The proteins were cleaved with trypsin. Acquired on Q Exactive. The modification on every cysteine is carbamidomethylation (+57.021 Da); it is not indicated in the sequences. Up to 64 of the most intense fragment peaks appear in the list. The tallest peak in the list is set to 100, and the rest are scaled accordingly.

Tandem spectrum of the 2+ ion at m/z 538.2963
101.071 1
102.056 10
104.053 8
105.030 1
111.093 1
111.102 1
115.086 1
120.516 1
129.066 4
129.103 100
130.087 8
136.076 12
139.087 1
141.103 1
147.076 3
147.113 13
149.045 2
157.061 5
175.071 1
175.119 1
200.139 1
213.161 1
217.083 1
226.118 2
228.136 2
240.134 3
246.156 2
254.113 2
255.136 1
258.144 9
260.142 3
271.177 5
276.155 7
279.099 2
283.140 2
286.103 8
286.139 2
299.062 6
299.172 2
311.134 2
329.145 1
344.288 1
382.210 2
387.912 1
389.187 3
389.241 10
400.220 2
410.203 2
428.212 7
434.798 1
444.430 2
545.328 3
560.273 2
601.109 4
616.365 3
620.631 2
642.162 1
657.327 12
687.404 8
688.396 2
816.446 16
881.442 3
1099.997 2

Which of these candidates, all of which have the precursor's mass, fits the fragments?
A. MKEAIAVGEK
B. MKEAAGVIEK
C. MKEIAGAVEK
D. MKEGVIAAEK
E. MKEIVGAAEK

Candidate B, MKEAAGVIEK. A count of matched b and y ions gives 7 for A, 9 for B, 6 for C, 6 for D and 6 for E.

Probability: 0.99
Ion assignments: 102.056 immonium E, 104.053 immonium M, 129.103 y1-H2O, 130.087 y1-NH3, 147.113 y1, 228.136 internal AGV, 258.144 y2-H2O, 260.142 b2, 276.155 y2, 299.172 internal AAGV, 329.145 internal EAAG, 389.187 b3, 389.241 y3, 400.220 internal KEAA, 545.328 y5, 616.365 y6, 687.404 y7, 816.446 y8